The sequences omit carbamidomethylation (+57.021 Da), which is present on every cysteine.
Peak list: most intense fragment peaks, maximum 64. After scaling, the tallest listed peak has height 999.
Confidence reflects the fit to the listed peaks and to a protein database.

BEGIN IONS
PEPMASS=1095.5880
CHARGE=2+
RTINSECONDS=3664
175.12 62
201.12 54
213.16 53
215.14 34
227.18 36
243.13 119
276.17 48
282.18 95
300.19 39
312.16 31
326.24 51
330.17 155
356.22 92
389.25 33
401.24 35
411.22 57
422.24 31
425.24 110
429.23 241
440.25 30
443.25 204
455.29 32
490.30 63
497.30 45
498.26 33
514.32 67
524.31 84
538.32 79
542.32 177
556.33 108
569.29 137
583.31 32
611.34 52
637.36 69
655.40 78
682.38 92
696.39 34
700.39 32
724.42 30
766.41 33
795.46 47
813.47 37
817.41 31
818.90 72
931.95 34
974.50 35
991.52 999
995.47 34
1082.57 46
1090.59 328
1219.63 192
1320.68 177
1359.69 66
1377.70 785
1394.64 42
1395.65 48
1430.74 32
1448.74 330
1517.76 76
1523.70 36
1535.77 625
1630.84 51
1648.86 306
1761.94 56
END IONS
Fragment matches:
* 175.12 = y1 +R
* 276.17 = y2 +T
* 389.25 = y3 +L
* 490.30 = y4 +T
* 637.36 = y5 +F
* 766.41 = y6 +E
* 991.52 = y8 +PQ
* 1090.59 = y9 +V
* 1219.63 = y10 +E
* 1320.68 = y11 +T
* 1377.70 = y12 +G
* 1448.74 = y13 +A
* 1535.77 = y14 +S
* 1648.86 = y15 +L
* 1761.94 = y16 +I
* 300.19 = b3 +VSL
* 429.23 = b4 +E
* 542.32 = b5 +I
* 655.40 = b6 +L
* 813.47 = b8 +SA
* 974.50 = y8-NH3
* 1359.69 = y12-H2O
* 1430.74 = y13-H2O
* 1517.76 = y14-H2O
* 1630.84 = y15-H2O
* 282.18 = b3-H2O
* 411.22 = b4-H2O
* 524.31 = b5-H2O
* 724.42 = b7-H2O
* 795.46 = b8-H2O
* 1082.57 = b11-H2O
* 401.24 = a4
* 514.32 = a5
* 201.12 = SL internal
* 215.14 = TL internal
* 227.18 = IL internal
* 243.13 = LE internal
* 312.16 = SLE-H2O internal
* 330.17 = SLE internal
* 356.22 = LEI internal
* 443.25 = SLEI internal
Suggested sequence: VSLEILSAGTEVPQEFTLTR
Conf.: 98%
Modifications: none; Molecular formula: C97H160N24O33; Precursor mass error: +1.6 ppm; Matched intensity: 83%; Source protein: Carboxyl-terminal-processing protease (ctpA, Q55669); Location: 179-198; Organism: Synechocystis sp.; Residues whose order the peaks leave open: V1-L3, P13-Q14

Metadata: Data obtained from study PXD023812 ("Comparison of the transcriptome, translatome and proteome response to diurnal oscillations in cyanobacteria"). Sample from Synechocystis sp. PCC 6803 substr. GT-I. Bead-beating lysis in 8 M urea/TEAB, DTT/CAA reduction-alkylation, Lys-C then trypsin digestion, C18 Sep-Pak cleanup; nanoLC on 50 cm C18 column, 90 min gradient, Q Exactive HF data-dependent Top 8 acquisition. The sample: strain: PCC 6803 substrain GT-I; material: cells; medium: BG-11; setting: turbidostat photobioreactor, artificial day-night light regime, 7% CO2. Digestion enzyme: trypsin. Acquisition details: instrument Q Exactive HF, fragmentation HCD.